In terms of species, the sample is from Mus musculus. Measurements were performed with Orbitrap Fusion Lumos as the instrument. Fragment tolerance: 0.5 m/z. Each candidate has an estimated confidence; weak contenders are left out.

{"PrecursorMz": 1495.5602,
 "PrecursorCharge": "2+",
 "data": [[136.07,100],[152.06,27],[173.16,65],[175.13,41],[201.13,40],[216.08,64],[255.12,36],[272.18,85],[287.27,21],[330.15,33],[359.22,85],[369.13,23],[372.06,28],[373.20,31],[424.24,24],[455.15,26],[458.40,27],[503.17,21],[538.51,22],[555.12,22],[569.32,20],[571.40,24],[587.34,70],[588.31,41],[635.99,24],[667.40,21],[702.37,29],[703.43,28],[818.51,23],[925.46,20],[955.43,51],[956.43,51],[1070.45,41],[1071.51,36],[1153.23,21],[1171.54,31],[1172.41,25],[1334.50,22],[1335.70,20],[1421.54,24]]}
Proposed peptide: not identified
Measured neutral mass: 2989.106 Da